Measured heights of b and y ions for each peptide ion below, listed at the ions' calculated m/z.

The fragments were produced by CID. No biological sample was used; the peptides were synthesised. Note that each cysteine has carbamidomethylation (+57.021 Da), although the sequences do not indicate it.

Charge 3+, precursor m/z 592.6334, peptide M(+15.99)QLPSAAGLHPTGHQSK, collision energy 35
234.145 1 y2
250.135 1 y4 2+
276.101 13 b2
329.169 1 y6 2+
362.203 1 y3
377.696 1 y7 2+
389.185 33 b3
446.225 2 y8 2+
486.238 1 b4
499.262 2 y4
502.767 1 y9 2+
511.758 4 b10 2+
531.278 2 y10 2+
556.284 4 y5
560.284 4 b11 2+
566.797 2 y11 2+
573.270 1 b5
602.315 1 y12 2+
610.808 1 b12 2+
639.319 1 b13 2+
644.307 1 b6
645.831 4 y13 2+
657.331 1 y6
694.357 100 y14 2+
707.848 1 b14 2+
715.344 1 b7
750.900 52 y15 2+
754.384 11 y7
771.878 1 b15 2+
772.366 2 b8
814.929 2 y16 2+
815.394 3 b16 2+
885.450 2 b9
891.443 2 y8
1004.527 1 y9
1022.509 1 b10
1061.549 1 y10
1132.586 1 y11
1290.655 1 y13
1387.708 1 y14

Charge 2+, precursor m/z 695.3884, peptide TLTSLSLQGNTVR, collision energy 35
215.139 2 b2
274.187 6 y2
316.187 3 b3
375.235 14 y3
394.225 1 y7 2+
403.219 2 b4
489.278 18 y4
494.283 2 y9 2+
516.303 15 b5
546.299 85 y5
588.323 50 y11 2+
603.335 10 b6
674.358 66 y6
716.419 7 b7
787.442 33 y7
844.477 27 b8
874.474 100 y8
901.499 7 b9
987.558 12 y9
1015.542 12 b10
1074.590 20 y10
1116.589 10 b11
1175.638 17 y11
1215.658 10 b12

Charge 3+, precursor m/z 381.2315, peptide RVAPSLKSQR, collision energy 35
164.111 1 b3 2+
175.119 9 y1
195.608 1 y3 2+
212.637 1 b4 2+
256.153 4 b5 2+
256.177 4 b2
259.656 18 y4 2+
303.178 8 y2
312.695 1 b6 2+
316.198 8 y5 2+
327.214 21 b3
359.714 2 y6 2+
376.742 1 b7 2+
390.210 100 y3
408.240 5 y7 2+
420.259 4 b8 2+
424.267 1 b4
443.759 4 y8 2+
484.288 4 b9 2+
493.293 23 y9 2+
511.299 37 b5
518.305 45 y4
624.383 50 b6
631.389 4 y5
718.421 2 y6
752.478 2 b7
815.473 2 y7
839.510 1 b8
886.510 1 y8
985.579 1 y9

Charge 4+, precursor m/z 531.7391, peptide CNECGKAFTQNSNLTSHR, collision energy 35
167.424 1 y4 3+
175.119 4 y1
200.109 3 y3 2+
205.119 1 y5 3+
243.133 2 y6 3+
250.632 8 y4 2+
272.144 2 y7 3+
275.081 9 b2
307.174 5 y5 2+
310.158 1 y8 3+
312.178 6 y2
364.196 9 y6 2+
375.139 4 b6 2+
386.527 7 y10 3+
399.210 42 y3
404.123 11 b3
407.712 11 y7 2+
410.657 4 b7 2+
435.550 4 y11 3+
459.229 4 y12 3+
464.733 12 y8 2+
484.192 11 b8 2+
500.258 100 y4
501.927 10 y13 3+
520.934 22 y14 3+
564.154 5 b4
574.278 32 y15 3+
579.286 18 y10 2+
613.342 26 y5
617.292 45 y16 3+
621.176 3 b5
652.821 21 y11 2+
655.306 27 y17 3+
655.766 27 b11 2+
688.339 24 y12 2+
699.282 8 b12 2+
727.385 22 y6
749.271 10 b6
752.387 2 y13 2+
756.304 28 b13 2+
812.846 4 b14 2+
814.417 7 y7
820.308 5 b7
860.913 1 y15 2+
863.370 3 b15 2+
906.886 1 b16 2+
925.434 1 y16 2+
928.460 1 y8
967.376 3 b8
1056.518 1 y9
1068.424 1 b9
1157.566 1 y10
1196.482 1 b10

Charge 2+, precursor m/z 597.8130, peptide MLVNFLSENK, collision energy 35
245.132 35 b2
261.156 14 y2
295.661 3 y5 2+
344.200 18 b3
369.195 1 y6 2+
390.198 10 y3
426.217 2 y7 2+
458.243 12 b4
475.751 12 y8 2+
477.230 64 y4
532.293 7 y9 2+
590.314 39 y5
605.312 8 b5
718.396 27 b6
737.383 25 y6
805.428 9 b7
851.426 80 y7
934.470 10 b8
950.494 100 y8
1048.513 7 b9
1063.578 11 y9